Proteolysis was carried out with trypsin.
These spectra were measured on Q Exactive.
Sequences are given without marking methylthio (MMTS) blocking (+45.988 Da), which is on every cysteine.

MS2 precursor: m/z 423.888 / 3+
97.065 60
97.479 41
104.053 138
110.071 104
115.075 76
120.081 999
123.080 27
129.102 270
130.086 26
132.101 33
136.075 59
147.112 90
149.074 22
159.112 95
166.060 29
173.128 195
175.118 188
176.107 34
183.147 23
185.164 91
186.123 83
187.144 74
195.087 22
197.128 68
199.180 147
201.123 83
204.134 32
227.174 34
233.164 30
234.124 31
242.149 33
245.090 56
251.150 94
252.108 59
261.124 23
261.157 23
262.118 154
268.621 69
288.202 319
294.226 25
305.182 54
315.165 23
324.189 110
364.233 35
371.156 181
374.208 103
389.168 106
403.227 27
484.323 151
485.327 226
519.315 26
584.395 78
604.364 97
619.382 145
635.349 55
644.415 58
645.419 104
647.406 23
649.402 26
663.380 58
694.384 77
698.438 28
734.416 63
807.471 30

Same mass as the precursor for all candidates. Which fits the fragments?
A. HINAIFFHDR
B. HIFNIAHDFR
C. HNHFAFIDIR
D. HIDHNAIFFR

C, sequence HNHFAFIDIR.

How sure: 99%
Matched peaks: {"110.071": "imm. H", "120.081": "imm. F", "175.118": "y1", "195.087": "b3²⁺", "252.108": "b2", "268.621": "b4²⁺", "288.202": "y2", "371.156": "b3-H2O", "389.168": "b3", "403.227": "y3", "663.380": "y5", "734.416": "y6"}